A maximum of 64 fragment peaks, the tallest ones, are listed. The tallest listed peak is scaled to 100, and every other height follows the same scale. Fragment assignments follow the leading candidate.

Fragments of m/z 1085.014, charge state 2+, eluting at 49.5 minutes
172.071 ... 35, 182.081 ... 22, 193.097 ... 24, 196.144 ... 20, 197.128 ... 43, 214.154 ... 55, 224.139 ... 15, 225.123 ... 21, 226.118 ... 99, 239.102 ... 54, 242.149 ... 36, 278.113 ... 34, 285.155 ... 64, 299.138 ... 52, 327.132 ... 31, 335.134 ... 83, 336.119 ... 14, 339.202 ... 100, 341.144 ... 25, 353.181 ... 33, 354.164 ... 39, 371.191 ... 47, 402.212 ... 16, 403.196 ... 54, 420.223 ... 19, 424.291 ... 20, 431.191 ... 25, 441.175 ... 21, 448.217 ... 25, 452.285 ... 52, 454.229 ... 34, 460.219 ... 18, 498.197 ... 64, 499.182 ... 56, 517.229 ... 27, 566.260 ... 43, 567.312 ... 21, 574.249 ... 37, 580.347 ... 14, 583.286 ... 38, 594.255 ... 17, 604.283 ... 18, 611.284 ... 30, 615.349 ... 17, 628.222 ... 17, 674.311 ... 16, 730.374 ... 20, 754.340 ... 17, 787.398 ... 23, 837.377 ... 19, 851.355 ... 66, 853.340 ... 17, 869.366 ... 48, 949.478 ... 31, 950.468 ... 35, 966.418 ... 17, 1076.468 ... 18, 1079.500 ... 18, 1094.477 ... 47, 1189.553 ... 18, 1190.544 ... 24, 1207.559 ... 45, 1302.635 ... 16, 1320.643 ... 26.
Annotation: y1 +Y at 182.081 | y2 +G at 239.102 | b2 +QI at 242.149 | b3 +E at 371.191 | b6 +YGY at 754.340 | b7 +D at 869.366 | b8 +P at 966.418 | b9 +Q at 1094.477 | b10 +L at 1207.559 | b11 +I at 1320.643 | b2-H2O at 224.139 | b2-NH3 at 225.123 | b3-H2O at 353.181 | b3-NH3 at 354.164 | b4-NH3 at 517.229 | b5-NH3 at 574.249 | b7-H2O at 851.355 | b9-H2O at 1076.468 | b10-H2O at 1189.553 | b10-NH3 at 1190.544 | b11-H2O at 1302.635 | a2 at 214.154 | internal-NGI at 285.155 | internal-YNG at 335.134 | internal-GYD at 336.119 | internal-PQL at 339.202 | internal-DPQ at 341.144 | internal-YYN at 441.175 | internal-YNGI at 448.217 | internal-PQLI at 452.285 | internal-DPQL at 454.229 | internal-YYNG at 498.197 | internal-YGYD at 499.182 | internal-PQLIY at 615.349
ID: QIEYGYDPQLIYYNGIGY
Posterior probability: 0.99
Competing matches: n/a
Mods: none
Elemental formula: C103H141N21O31
Explained intensity: 60%
Protein: Larval serum protein 1 gamma chain (Lsp1gamma, P11997)
Taxon: Drosophila melanogaster
Precursor neutral mass: 2168.013 Da
Termini: one end was not made by the enzyme
Stretches of unproven order: Q1-I2, Y4-Y6, Y12-I16

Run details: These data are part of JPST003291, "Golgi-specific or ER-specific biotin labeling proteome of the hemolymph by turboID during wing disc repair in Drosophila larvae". The origin of the sample is Drosophila melanogaster. Sample conditions: material: larval hemolymph; genotype: fat body Mgat2-V5-TurboID (Golgi-targeted); treatment: wing disc ablation. Digestion protease: trypsin. Fragmentation: HCD; instrument: Q Exactive.